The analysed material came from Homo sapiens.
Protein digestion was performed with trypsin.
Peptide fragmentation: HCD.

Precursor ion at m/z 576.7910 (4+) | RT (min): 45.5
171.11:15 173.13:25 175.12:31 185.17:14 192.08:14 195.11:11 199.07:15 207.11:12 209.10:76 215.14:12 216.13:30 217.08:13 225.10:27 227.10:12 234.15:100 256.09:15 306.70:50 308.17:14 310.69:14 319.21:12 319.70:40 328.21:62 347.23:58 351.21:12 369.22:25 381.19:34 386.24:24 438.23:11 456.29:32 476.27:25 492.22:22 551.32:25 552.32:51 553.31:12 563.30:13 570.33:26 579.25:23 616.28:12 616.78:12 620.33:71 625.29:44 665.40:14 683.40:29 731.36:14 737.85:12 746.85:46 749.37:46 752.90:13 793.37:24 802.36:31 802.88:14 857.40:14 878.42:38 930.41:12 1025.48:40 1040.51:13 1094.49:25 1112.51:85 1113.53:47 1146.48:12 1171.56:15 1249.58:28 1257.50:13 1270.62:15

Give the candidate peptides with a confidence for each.
KKEPSLESGVHSFEEGSELSK
Certainty: confident

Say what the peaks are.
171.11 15 ?
173.13 25 ?
175.12 31 ?
185.17 14 ?
192.08 14 ?
195.11 11 ?
199.07 15 internal-ES-H2O
207.11 12 ?
209.10 76 ?
215.14 12 ?
216.13 30 y2-H2O
217.08 13 internal-ES
225.10 27 internal-HS
227.10 12 internal-EP
234.15 100 y2
256.09 15 ?
306.70 50 ?
308.17 14 ?
310.69 14 ?
319.21 12 ?
319.70 40 ?
328.21 62 ?
347.23 58 y3
351.21 12 ?
369.22 25 b3-NH3
381.19 34 internal-SGVH
386.24 24 b3
438.23 11 ?
456.29 32 ?
476.27 25 y4
492.22 22 ?
551.32 25 ?
552.32 51 b5-H2O
553.31 12 ?
563.30 13 y5
570.33 26 b5
579.25 23 ?
616.28 12 y11-H2O++
616.78 12 y11-NH3++
620.33 71 y6
625.29 44 y11++
665.40 14 b6-H2O
683.40 29 b6
731.36 14 y7-H2O
737.85 12 y14-H2O++
746.85 46 y14++
749.37 46 y7
752.90 13 ?
793.37 24 ?
802.36 31 y15-H2O++
802.88 14 ?
857.40 14 ?
878.42 38 y8
930.41 12 ?
1025.48 40 y9
1040.51 13 ?
1094.49 25 y10-H2O
1112.51 85 y10
1113.53 47 ?
1146.48 12 ?
1171.56 15 ?
1249.58 28 y11
1257.50 13 ?
1270.62 15 ?

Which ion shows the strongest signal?
At m/z 234.15: y2, corresponding to the last 2 residues (SK), charge 1+.

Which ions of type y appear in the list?
y2, y3, y4, y5, y6, y7, y8, y9, y10, y11 and y14.